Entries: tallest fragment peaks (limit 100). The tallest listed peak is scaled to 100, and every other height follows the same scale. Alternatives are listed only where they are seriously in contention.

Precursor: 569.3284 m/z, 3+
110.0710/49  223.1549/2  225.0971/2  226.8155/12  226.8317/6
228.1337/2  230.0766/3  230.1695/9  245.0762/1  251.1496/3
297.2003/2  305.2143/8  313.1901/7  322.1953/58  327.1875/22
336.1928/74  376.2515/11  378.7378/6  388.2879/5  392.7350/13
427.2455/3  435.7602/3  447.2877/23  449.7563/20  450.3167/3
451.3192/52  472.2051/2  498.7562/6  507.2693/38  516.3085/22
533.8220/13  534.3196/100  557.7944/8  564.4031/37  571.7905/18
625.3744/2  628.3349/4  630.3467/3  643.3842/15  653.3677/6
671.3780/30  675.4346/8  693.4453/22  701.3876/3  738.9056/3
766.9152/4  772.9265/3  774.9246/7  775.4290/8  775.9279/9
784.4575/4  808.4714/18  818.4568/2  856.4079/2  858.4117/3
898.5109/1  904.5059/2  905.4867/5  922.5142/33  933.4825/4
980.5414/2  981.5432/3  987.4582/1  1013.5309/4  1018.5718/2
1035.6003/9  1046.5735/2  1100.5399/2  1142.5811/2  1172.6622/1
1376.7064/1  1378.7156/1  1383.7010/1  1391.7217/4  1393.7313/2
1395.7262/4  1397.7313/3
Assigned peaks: [(110.0710, "imm. H"), (223.1549, "int(HL-CO)"), (225.0971, "int(SH)"), (228.1337, "int(LN)"), (230.0766, "int(ND)"), (245.0762, "int(DE)"), (251.1496, "int(HL)"), (305.2143, "intact tag"), (327.1875, "b4-H2O++"), (336.1928, "b4++"), (376.2515, "b1+"), (392.7350, "b5++"), (447.2877, "b2+"), (449.7563, "b6++"), (451.3192, "y1+"), (472.2051, "int(LNDE)"), (498.7562, "b7-NH3++"), (507.2693, "b7++"), (516.3085, "b3-H2O+"), (534.3196, "b3+"), (564.4031, "y2+"), (571.7905, "b8++"), (628.3349, "b9++"), (630.3467, "y8++"), (643.3842, "a4+"), (653.3677, "b4-H2O+"), (671.3780, "b4+"), (675.4346, "y3-H2O+"), (693.4453, "y3+"), (784.4575, "b5+"), (808.4714, "y4+"), (898.5109, "b6+"), (904.5059, "y5-H2O+"), (905.4867, "y5-NH3+"), (922.5142, "y5+"), (1013.5309, "b7+"), (1018.5718, "y6-NH3+"), (1035.6003, "y6+"), (1142.5811, "b8+"), (1172.6622, "y7+")]
Likeliest peptide: [TMTpro]-AASHLNDELK[TMTpro]
Match confidence: confident, 99%
Modifications: a TMTpro tag on the N-terminus and a TMTpro tag on K10 | Monoisotopic mass: 1704.9656 Da | Mass error: -1.3 ppm | Share of listed intensity explained: 76% | Bond coverage: 9 of 9 | Neutral mass: 1704.963 Da

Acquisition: Digest: trypsin. Tandem mass spectra were obtained on Orbitrap Fusion Lumos.